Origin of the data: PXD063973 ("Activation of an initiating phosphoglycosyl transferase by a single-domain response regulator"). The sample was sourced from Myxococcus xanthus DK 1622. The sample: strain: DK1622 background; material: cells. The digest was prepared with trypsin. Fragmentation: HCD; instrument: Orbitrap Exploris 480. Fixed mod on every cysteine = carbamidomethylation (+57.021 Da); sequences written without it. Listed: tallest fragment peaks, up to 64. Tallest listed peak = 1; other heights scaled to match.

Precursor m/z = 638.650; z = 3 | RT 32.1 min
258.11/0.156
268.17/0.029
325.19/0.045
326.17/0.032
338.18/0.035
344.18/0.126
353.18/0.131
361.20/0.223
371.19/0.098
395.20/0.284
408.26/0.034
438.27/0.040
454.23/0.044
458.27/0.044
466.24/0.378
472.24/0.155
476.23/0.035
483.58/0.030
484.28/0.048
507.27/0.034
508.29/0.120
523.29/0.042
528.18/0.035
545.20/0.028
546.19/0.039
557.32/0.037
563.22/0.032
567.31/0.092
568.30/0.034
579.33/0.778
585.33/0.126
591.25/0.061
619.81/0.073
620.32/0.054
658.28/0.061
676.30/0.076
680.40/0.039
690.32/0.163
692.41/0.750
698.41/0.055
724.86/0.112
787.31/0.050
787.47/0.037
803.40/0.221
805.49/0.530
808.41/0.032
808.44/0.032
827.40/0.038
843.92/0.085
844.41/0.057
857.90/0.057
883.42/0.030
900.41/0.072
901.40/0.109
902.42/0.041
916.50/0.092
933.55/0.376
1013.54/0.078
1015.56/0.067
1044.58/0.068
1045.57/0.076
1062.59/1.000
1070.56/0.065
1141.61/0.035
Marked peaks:
* 361.20 = y2 +WR
* 476.23 = y3 +D
* 591.25 = y4 +D
* 690.32 = y5 +V
* 803.40 = y6 +I
* 916.50 = y7 +I
* 1013.54 = y8 +P
* 507.27 = y8^2
* 1070.56 = y9 +G
* 1141.61 = y10 +A
* 563.22 = b5
* 676.30 = b6 +I
* 901.40 = b9 +PAG
* 545.20 = b5-H2O
* 546.19 = b5-NH3
* 658.28 = b6-H2O
Best match: QAM[Oxidation]DTIPAGPIIVDDWR (very high)
PTMs: oxidation on M3
Explained intensity: 17%
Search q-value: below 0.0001
Species: Myxococcus xanthus
Measured neutral mass: 1912.928 Da
Further peaks fit a co-eluting peptide: TIEQLILAGYR (2+, m/z 638.86): y2 338.18, b3 344.18, y3 395.20, y4 466.24, b4 472.24, y5 579.33, b5 585.33, y6 692.41, y7 805.49, y8 933.55, y9 1062.59